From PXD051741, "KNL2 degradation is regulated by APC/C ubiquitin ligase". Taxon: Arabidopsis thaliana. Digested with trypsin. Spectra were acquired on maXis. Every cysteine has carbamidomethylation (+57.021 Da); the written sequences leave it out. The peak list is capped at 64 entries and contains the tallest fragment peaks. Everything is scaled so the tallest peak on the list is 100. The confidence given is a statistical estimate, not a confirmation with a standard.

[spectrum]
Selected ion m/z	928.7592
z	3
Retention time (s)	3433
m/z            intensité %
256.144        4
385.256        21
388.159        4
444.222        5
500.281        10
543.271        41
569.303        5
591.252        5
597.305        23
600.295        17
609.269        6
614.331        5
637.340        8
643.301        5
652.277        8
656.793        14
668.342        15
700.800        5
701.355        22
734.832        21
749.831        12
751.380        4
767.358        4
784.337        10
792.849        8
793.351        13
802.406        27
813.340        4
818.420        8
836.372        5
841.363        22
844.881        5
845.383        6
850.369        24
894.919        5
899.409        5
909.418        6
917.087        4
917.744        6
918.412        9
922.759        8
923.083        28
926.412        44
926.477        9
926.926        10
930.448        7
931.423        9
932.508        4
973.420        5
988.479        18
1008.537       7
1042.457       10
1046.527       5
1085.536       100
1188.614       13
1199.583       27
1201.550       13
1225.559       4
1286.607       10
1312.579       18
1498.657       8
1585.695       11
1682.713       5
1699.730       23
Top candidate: WTHLVNEDTTDWSNPWTSNDPLR (very strong)
Modified residues: none
Formula: C123H174N34O41
Theoretical neutral mass: 2783.2576 Da
Explained intensity: 68%
Bonds covered: 13 of 22
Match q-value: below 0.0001
Residues whose order the peaks leave open: W1-V5, E7-T9, T10-D11, P21-R23
Annotation: y3+ 385.256, internal-WSN 388.159, y4+ 500.281, y9++ 543.271, y5-NH3+ 597.305, y10++ 600.295, y5+ 614.331, b5+ 637.340, b11++ 656.793, y6+ 701.355, b12++ 749.831, b6+ 751.380, b13-H2O++ 784.337, b13++ 793.351, y7+ 802.406, y14-NH3++ 836.372, b14-H2O++ 841.363, y14++ 844.881, y14++ isotope 845.383, b14++ 850.369, parent-H2O+++ 922.759, parent-NH3+++ 923.083, y8+ 988.479, b17++ 1042.457, y9+ 1085.536, y10+ 1199.583, y11+ 1286.607, b11+ 1312.579, b12+ 1498.657, b13+ 1585.695, b14-NH3+ 1682.713, b14+ 1699.730